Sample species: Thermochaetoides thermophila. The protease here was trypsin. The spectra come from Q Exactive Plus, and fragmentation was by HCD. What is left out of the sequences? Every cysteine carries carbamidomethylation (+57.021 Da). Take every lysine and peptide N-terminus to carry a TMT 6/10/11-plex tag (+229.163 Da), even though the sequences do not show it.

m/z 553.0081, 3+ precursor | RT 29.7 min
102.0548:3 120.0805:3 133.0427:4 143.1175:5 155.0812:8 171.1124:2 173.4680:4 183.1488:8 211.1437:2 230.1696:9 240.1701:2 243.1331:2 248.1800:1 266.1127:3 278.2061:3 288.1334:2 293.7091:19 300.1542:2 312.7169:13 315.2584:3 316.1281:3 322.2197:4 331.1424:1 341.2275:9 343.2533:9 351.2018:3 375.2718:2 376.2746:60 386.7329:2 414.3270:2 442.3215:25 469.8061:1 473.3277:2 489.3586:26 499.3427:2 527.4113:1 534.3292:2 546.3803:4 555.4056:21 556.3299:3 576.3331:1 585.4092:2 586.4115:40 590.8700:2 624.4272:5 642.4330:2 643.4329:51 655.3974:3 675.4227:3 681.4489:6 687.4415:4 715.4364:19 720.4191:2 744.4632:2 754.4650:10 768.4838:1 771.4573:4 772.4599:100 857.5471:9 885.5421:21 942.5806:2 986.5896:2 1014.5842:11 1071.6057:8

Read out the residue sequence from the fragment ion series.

From precursor m/z 553.0081 and charge 3+, the neutral mass comes to 1656.002 Da.

Take water plus a proton (19.018) as the start and read the y series from the C-terminus:
y1 376.2746: +357.2568 = K(+229.16)
y2 489.3586: +113.0840 = L/I
y3 586.4115: +97.0529 = P
y4 643.4329: +57.0214 = G
y 942.5806: +299.1477 = tentatively L/I + W, order unknown
Gap between the last y ion and the whole peptide (MH+): 714.43 = a gap (residues unknown)

b series, N-terminal end first, starting from the mass of a proton (1.007):
b1 343.2533: +342.2460 = L/I with the terminal +229.16
b2 442.3215: +99.0682 = V
b3 555.4056: +113.0841 = L/I
b4 715.4364: +160.0308 = C(+57.02)
b5 772.4599: +57.0235 = G
b6 885.5421: +113.0822 = L/I
b7 1014.5842: +129.0421 = E
b8 1071.6057: +57.0215 = G
Delta (MH+ - H2O - last b): 567.39 = a gap (residues unknown)

IVLCGLEGPIK, calculated mass 1656.005 Da, is the peptide that was matched. The masses do not tell L from I, so that choice is not read from the ladders.

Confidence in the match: confident, 99%
Fragment ions:
376.27 → y(1)
489.36 → y(2)
586.41 → y(3)
293.71 → y(3)²⁺
643.43 → y(4)
322.22 → y(4)²⁺
942.58 → y(7)
343.25 → b(1)
442.32 → b(2)
555.41 → b(3)
715.44 → b(4)
772.46 → b(5)
885.54 → b(6)
1014.58 → b(7)
1071.61 → b(8)
754.47 → y(5)-H2O
315.26 → a(1)
414.33 → a(2)
527.41 → a(3)
687.44 → a(4)
744.46 → a(5)
857.55 → a(6)
986.59 → a(7)
143.12 → internal-GL-CO
155.08 → internal-GP
171.11 → internal-GL
183.15 → internal-PI-CO
211.14 → internal-PI
243.13 → internal-LE
300.15 → internal-GLE
331.14 → internal-LCG
102.05 → imm. E
133.04 → imm. C(cam)
230.17 → cleaved tag